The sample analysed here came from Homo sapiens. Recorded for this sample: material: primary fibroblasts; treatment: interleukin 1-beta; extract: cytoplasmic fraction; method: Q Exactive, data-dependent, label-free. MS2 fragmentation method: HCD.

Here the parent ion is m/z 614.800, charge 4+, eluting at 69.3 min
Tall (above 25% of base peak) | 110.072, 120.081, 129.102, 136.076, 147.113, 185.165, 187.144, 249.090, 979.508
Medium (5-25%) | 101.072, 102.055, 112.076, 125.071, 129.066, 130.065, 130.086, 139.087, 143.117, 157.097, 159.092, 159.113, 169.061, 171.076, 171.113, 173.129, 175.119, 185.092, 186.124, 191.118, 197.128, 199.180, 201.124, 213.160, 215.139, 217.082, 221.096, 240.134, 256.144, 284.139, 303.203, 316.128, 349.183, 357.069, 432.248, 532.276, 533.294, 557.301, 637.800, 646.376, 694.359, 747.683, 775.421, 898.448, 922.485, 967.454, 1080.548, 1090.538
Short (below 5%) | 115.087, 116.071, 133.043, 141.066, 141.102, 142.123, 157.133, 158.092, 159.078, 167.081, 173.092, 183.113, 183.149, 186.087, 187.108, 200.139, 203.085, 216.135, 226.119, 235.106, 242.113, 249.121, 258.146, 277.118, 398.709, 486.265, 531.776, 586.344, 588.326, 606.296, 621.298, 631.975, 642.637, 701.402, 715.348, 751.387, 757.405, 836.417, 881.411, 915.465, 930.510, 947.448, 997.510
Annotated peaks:
m/z 101.072: imm. Q
m/z 102.055: imm. E
m/z 120.081: imm. F
m/z 129.102: y(1)-H2O
m/z 130.086: y(1)-NH3
m/z 147.113: y(1)
m/z 258.146: y(5)-H2O²⁺
m/z 303.203: y(3)
m/z 432.248: y(4)
m/z 531.776: y(10)-H2O²⁺
m/z 532.276: y(10)-NH3²⁺
m/z 533.294: y(5)
m/z 606.296: y(11)²⁺
m/z 646.376: y(6)
m/z 757.405: y(7)-H2O
m/z 775.421: y(7)
m/z 922.485: y(8)
m/z 979.508: y(9)
m/z 1080.548: y(10)
Possible peptides:
* REM[Oxidation]QDLGGGERMTGFELTEGVK (confidence 0.60)
* REMQDLGGGERM[Oxidation]TGFELTEGVK (confidence 0.30)
From protein: Desmoglein-1 (DSG1, Q02413)
Protein's organism: Homo sapiens